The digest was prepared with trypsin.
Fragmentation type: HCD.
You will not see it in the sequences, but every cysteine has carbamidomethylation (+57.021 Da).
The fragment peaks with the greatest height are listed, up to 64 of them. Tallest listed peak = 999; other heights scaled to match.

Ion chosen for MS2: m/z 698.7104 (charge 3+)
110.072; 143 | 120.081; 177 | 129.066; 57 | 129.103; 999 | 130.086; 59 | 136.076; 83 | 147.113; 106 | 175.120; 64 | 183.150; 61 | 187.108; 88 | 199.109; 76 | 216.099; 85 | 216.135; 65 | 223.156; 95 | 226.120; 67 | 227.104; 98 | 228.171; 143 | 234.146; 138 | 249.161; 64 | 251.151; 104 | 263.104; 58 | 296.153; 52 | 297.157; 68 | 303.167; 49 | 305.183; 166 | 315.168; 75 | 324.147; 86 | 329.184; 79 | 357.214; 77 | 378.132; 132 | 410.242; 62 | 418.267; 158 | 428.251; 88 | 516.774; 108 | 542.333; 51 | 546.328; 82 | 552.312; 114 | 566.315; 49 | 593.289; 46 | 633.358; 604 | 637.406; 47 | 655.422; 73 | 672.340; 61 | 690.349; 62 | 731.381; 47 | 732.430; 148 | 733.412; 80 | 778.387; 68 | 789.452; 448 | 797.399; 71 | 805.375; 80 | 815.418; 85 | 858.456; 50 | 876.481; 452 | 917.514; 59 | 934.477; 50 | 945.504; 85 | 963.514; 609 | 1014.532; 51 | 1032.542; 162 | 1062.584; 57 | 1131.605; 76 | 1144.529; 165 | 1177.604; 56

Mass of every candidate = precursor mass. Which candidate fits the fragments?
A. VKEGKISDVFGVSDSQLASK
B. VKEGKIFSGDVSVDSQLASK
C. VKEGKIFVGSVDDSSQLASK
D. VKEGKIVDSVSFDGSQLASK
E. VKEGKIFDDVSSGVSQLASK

E. In terms of matched b and y ions, the counts are 13 for A, 12 for B, 11 for C, 11 for D and 22 for E.

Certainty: confident
Ions assigned:
  120.081 imm(F)
  129.103 y1-H2O
  130.086 y1-NH3
  147.113 y1
  187.108 int VS
  199.109 b4-NH3²⁺
  216.099 int SQ
  216.135 y2-H2O
  228.171 b2
  234.146 y2
  263.104 int FD
  297.157 int KEG-H2O
  305.183 y3
  315.168 int KEG
  329.184 int SQL
  357.214 b3
  378.132 int FDD
  418.267 y4
  428.251 int EGKI
  516.774 b9²⁺
  542.333 b5
  546.328 y5
  566.315 b10²⁺
  633.358 y6
  637.406 b6-H2O
  655.422 b6
  731.381 b14²⁺
  732.430 y7
  789.452 y8
  876.481 y9
  917.514 b8
  945.504 y10-H2O
  963.514 y10
  1014.532 b9-H2O
  1032.542 b9
  1062.584 y11
  1131.605 b10
  1177.604 y12